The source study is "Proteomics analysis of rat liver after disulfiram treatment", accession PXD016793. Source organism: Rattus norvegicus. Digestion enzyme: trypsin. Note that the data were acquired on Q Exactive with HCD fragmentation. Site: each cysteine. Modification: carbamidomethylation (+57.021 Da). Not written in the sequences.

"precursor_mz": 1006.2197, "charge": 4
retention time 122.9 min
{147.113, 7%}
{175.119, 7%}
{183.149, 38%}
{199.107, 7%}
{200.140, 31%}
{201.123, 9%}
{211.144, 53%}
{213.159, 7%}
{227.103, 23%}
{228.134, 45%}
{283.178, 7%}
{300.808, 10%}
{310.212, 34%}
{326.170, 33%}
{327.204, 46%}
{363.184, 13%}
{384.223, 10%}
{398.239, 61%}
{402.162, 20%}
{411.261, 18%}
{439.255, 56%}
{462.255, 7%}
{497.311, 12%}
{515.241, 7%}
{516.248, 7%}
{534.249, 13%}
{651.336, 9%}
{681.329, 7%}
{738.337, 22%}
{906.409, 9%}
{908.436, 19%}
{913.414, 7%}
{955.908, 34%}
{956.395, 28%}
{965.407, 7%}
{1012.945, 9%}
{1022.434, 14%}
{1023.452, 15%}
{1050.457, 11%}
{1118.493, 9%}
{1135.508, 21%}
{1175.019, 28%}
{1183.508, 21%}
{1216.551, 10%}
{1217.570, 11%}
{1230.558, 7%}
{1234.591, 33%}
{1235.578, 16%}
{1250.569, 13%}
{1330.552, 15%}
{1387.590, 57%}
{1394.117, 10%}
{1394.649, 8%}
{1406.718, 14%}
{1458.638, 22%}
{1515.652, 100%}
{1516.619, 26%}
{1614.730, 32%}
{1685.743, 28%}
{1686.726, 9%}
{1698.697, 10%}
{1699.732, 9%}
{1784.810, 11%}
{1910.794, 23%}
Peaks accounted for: no ion series assigned
Possible identities: unidentified